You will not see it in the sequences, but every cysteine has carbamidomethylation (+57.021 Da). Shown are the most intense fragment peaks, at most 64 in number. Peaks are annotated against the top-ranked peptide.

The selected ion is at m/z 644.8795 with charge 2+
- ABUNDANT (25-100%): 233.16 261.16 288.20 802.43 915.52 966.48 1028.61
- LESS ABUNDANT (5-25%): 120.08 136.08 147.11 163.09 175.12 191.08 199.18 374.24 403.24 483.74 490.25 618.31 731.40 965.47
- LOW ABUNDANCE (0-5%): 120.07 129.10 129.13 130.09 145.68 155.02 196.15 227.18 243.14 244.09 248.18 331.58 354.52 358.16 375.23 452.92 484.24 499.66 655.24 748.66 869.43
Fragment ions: y1 +K = 147.11, y3 +LD = 375.23, y4 +D = 490.25, y5 +Q = 618.31, y6 +L = 731.40, y7 +A = 802.43, y8 +I = 915.52, y9 +L = 1028.61, b2 +LF = 261.16, b3 +L = 374.24, y1-H2O = 129.10, y1-NH3 = 130.09, a2 = 233.16, internal-LI-CO = 199.18, internal-LI = 227.18, internal-QD = 244.09, immonium F = 120.08
Assignment: LFLIALQDLDK
Conf.: firm
PTMs: none | Chemical formula: C61H101N13O17 | Calculated monoisotopic mass: 1287.7438 Da | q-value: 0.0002 | Order not shown by the fragments: L1-F2, L9-D10

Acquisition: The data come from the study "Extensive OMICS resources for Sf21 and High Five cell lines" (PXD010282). Species in the dataset: Spodoptera frugiperda and Trichoplusia ni. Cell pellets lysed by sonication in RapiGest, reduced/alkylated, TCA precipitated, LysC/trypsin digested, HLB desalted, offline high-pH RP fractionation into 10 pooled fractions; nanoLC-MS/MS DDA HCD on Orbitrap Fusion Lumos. Sample details: strain: High Five; material: cells; extract: tryptic peptides, high pH reversed-phase prefractionated; method: MaxQuant Andromeda peak list, HCD FTMS. The proteins had been digested by trypsin. Processing: isotope clusters collapsed and converted to charge 1; other peaks left as measured.